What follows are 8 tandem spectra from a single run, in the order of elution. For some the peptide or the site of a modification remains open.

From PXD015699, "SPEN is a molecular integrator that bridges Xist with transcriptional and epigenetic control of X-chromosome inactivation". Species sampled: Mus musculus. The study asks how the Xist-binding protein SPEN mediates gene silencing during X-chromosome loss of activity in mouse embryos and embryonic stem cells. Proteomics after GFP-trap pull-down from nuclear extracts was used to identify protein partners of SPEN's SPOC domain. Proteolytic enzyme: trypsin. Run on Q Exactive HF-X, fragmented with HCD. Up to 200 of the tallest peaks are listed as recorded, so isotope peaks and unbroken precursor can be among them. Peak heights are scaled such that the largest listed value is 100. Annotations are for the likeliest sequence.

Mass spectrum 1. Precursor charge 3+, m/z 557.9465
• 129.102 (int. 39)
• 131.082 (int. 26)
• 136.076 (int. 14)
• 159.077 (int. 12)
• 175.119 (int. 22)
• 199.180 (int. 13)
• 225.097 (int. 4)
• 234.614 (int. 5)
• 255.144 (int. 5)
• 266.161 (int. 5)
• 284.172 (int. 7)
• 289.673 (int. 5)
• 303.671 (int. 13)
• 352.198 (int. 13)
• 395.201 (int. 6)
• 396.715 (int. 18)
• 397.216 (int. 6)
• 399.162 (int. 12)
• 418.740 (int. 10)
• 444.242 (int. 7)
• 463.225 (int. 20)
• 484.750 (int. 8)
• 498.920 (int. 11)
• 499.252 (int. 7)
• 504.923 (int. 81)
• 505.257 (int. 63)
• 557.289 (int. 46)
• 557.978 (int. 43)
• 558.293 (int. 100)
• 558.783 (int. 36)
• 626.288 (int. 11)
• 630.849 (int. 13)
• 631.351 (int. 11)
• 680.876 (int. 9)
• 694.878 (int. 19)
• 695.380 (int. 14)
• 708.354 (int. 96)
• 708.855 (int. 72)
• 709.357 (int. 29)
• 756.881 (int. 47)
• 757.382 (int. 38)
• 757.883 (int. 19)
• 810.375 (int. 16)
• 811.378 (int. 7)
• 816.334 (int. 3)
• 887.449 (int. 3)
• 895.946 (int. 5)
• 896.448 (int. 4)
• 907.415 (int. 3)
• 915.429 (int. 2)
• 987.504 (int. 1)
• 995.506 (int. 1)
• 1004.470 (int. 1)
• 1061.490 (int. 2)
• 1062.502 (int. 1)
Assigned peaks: none
Ranking: no confident match
Neutral mass: 1670.818 Da

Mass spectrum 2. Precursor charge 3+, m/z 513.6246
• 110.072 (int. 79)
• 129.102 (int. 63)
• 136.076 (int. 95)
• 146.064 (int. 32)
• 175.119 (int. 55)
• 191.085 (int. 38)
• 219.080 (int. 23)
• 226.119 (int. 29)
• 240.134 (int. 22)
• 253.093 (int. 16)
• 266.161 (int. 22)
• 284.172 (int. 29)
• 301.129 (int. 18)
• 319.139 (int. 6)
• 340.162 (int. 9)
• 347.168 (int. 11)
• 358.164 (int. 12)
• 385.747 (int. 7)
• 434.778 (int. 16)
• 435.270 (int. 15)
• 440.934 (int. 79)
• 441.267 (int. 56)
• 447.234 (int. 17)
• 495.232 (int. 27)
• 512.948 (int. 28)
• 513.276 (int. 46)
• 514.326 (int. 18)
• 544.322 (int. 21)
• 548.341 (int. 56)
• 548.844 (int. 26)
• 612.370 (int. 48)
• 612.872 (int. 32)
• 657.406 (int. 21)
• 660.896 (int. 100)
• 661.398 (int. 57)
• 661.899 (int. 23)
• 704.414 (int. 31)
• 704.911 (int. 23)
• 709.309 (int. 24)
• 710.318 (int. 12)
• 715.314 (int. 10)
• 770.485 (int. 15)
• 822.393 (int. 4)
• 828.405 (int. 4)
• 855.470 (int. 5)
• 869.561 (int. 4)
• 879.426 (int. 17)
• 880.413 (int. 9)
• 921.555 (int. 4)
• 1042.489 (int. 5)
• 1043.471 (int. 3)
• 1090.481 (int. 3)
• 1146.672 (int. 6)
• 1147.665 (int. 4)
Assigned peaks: 175.119 -> y1 +R, 434.778 -> y8^2, 548.341 -> y10^2 +NI, 612.370 -> y11^2 +Q, 660.896 -> y12^2 +P, 440.934 -> y12^3, 704.414 -> y13^2 +S, 219.080 -> b2 +MS, 191.085 -> a2, 340.162 -> internal PQN, 441.267 -> y12^3 iso1, 548.844 -> y10^2 iso1, 612.872 -> y11^2 iso1, 661.398 -> y12^2 iso1, 661.899 -> y12^2 iso2, 704.911 -> y13^2 iso1
Ranking:
- MSPQNIGAARPIKR (90%)
Modifications: none; Monoisotopic mass: 1537.8511 Da; Explained intensity: 47%; Backbone bonds with an ion: 6 of 13; Taxon: Mus musculus; Neutral mass: 1537.852 Da
Likely also present: NKDHYGIMMYHK (3+), giving 284.172 -> y2, 447.234 -> y3, 495.232 -> b4, 715.314 -> b6, 828.405 -> b7, 879.426 -> y7, 1042.489 -> y8, 1090.481 -> b9

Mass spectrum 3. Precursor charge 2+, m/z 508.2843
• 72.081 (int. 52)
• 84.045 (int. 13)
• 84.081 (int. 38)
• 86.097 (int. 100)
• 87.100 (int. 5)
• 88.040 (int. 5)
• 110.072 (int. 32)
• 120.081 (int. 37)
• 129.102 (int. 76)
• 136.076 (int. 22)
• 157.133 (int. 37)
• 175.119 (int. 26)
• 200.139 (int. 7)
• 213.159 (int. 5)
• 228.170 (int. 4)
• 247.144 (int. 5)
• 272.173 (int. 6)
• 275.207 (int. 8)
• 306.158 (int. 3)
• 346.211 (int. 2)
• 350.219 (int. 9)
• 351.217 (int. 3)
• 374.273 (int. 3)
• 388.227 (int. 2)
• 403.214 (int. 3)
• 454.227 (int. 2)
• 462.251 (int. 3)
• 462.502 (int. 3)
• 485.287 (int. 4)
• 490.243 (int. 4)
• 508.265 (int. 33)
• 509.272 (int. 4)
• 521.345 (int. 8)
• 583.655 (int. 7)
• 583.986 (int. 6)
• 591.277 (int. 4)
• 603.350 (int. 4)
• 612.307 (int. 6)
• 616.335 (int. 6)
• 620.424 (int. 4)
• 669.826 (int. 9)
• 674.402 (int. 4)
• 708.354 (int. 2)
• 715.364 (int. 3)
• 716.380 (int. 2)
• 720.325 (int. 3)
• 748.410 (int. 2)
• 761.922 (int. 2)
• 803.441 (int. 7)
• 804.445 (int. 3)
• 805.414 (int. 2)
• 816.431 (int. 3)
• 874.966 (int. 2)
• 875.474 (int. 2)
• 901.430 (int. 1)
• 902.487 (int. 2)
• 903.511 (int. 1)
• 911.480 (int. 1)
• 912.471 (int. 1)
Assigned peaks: none
Ranking: unidentified
Neutral mass: 1014.554 Da

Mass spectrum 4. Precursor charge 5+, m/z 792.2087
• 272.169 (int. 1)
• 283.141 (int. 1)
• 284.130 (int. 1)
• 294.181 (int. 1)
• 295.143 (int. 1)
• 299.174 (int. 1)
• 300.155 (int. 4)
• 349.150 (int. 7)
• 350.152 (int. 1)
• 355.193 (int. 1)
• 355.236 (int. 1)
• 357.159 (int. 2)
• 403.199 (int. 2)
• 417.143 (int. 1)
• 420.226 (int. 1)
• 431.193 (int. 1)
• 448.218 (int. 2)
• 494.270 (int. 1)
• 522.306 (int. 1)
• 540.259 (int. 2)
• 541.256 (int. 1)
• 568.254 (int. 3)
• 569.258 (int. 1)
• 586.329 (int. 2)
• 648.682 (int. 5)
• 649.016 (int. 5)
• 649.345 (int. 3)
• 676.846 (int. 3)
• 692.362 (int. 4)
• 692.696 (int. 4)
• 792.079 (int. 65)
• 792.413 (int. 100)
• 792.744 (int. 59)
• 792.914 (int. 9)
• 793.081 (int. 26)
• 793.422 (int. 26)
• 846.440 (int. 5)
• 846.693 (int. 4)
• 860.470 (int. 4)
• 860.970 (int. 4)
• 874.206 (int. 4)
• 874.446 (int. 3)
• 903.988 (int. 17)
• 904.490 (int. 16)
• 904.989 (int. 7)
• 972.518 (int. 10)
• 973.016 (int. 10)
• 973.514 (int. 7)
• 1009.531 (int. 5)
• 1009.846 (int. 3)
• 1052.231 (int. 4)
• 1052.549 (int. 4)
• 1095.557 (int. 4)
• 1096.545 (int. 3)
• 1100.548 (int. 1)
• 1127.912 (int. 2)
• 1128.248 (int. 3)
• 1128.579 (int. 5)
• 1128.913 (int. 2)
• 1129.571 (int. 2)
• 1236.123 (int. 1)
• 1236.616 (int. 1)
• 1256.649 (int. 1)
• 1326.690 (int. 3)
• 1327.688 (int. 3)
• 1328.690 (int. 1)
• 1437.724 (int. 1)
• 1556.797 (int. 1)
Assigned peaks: 294.181 -> y2 +FK, 1326.690 -> y11, 1236.123 -> y22^2, 1095.557 -> y29^3, 1127.912 -> y30^3 +P, 349.150 -> b3 +SNF, 448.218 -> b4 +V, 1437.724 -> y12-NH3, 431.193 -> b4-NH3, 420.226 -> a4, 350.152 -> b3 iso1, 1128.248 -> y30^3 iso1, 1128.579 -> y30^3 iso2, 1128.913 -> y30^3 iso3, 1236.616 -> y22^2 iso1, 1327.688 -> y11 iso1, 1328.690 -> y11 iso2
Ranking:
- SNFVQPMQGEVIRPPLTTPAHTTQPTPFKFNSNFK (60%)
Neutral mass: 3956.007 Da

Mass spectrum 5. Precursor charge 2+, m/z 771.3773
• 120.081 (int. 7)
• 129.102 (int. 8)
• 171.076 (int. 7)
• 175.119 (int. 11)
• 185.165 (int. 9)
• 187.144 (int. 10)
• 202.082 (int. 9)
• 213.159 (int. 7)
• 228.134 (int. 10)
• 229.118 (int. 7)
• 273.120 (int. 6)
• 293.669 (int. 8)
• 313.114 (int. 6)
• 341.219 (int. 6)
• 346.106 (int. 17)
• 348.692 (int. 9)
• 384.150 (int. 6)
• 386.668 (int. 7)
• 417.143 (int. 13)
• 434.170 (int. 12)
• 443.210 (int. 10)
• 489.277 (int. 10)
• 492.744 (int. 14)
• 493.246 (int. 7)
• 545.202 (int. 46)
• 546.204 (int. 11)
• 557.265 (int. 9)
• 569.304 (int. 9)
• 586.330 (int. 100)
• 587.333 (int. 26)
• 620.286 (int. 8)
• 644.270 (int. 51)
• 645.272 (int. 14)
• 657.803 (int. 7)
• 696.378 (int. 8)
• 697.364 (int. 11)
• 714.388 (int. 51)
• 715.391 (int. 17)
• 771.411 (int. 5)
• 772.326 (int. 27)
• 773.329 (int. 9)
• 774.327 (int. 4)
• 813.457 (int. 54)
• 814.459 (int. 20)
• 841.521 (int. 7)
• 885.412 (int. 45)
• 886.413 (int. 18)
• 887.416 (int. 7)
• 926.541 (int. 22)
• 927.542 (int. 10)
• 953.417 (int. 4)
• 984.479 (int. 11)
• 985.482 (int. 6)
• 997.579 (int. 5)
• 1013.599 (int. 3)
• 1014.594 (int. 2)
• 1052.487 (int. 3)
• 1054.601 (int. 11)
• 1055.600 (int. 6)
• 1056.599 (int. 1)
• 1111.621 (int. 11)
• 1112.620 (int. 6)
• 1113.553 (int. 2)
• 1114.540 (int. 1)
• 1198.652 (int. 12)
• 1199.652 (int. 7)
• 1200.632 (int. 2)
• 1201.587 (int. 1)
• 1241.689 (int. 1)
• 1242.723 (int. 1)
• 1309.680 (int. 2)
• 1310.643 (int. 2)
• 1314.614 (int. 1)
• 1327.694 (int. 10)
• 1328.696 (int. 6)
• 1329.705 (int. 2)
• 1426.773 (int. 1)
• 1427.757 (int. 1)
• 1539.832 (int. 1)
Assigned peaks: 175.119 -> y1 +R, 489.277 -> y4 +LNS, 586.330 -> y5 +P, 1314.614 -> y12, 228.134 -> b3 +GGI, 569.304 -> y5-NH3, 587.333 -> y5 iso1
Ranking:
- GGIHSNLCSSPLNSR (35%)
Neutral mass: 1540.740 Da

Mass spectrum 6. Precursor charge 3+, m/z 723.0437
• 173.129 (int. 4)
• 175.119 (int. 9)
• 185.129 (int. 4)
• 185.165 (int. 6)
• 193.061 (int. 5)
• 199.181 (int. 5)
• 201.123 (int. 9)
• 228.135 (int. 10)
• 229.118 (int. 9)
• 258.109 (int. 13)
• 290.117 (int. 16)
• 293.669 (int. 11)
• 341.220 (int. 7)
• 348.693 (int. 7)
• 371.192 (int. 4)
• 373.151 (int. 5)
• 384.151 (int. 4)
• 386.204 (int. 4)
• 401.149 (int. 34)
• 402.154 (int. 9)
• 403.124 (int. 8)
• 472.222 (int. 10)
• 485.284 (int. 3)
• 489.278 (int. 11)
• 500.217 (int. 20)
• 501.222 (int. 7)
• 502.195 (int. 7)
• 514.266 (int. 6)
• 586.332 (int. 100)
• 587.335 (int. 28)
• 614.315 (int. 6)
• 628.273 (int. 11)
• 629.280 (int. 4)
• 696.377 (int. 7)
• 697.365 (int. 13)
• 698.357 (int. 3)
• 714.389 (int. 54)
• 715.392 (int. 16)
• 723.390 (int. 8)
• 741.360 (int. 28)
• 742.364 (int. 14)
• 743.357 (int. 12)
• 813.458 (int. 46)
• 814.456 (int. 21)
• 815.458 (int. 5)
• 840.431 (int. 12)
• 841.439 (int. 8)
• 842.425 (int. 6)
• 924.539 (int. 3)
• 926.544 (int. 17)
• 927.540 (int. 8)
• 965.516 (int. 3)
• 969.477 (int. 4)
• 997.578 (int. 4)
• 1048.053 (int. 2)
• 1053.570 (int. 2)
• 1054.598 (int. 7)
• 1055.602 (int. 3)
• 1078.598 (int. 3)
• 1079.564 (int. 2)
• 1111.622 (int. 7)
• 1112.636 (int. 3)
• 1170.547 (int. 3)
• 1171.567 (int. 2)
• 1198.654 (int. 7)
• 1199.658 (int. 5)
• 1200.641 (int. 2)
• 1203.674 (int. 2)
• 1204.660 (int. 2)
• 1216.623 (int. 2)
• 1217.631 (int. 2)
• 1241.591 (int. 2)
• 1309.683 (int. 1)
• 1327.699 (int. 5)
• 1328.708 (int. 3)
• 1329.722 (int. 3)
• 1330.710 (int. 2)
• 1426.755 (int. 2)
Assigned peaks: none
Ranking: no reliable match
Neutral mass: 2166.109 Da

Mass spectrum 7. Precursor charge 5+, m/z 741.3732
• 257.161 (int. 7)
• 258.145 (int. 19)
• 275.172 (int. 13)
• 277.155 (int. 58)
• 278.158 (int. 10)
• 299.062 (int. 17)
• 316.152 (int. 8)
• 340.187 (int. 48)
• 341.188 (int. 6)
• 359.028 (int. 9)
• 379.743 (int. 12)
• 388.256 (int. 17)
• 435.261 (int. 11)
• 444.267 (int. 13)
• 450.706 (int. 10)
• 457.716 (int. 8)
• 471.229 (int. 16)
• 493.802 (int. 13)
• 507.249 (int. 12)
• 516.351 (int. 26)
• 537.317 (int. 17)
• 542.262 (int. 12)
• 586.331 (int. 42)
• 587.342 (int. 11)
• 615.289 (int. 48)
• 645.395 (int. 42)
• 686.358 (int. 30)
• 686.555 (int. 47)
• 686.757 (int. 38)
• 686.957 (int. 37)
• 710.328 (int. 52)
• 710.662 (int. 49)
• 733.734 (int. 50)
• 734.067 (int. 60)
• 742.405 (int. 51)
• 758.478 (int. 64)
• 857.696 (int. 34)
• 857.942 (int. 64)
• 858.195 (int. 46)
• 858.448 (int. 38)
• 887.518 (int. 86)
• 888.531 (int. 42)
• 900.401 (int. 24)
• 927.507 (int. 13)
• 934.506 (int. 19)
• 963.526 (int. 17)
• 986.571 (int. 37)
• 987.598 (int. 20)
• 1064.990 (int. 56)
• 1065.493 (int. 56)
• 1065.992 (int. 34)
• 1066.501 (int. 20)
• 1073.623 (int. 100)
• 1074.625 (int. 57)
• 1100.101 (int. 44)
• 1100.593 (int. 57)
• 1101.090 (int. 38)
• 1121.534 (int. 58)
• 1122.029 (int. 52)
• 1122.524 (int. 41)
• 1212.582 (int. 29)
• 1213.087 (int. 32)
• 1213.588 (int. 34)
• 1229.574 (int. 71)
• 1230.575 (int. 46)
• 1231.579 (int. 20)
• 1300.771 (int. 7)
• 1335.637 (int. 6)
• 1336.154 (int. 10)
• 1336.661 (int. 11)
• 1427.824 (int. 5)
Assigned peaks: none
Ranking: no reliable match
Neutral mass: 3701.830 Da

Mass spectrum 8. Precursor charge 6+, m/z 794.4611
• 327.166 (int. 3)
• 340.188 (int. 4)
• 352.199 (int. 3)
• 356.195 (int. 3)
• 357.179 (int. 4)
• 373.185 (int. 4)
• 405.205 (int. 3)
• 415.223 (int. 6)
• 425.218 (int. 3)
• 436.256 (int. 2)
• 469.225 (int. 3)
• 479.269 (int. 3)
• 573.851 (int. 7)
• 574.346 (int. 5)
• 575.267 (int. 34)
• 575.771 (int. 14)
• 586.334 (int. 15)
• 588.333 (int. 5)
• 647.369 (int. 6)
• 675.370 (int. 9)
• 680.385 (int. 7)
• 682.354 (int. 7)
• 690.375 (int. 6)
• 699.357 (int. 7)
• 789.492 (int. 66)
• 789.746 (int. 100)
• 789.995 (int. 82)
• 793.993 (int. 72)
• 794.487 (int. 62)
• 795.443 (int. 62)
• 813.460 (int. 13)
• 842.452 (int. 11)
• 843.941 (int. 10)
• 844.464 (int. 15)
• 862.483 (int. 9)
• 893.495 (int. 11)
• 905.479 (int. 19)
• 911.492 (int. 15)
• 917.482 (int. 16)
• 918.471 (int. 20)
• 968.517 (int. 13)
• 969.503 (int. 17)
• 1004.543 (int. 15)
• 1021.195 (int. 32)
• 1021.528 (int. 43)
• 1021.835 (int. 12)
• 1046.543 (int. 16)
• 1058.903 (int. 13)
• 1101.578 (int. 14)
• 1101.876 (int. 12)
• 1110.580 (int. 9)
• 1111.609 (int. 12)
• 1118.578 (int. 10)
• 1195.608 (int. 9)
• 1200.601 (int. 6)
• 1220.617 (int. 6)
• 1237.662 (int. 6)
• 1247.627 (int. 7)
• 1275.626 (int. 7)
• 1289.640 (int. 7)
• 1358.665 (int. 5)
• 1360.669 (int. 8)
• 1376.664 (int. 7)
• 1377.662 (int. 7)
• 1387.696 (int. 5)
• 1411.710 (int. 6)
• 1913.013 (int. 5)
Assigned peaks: none
Ranking: unknown
Neutral mass: 4760.723 Da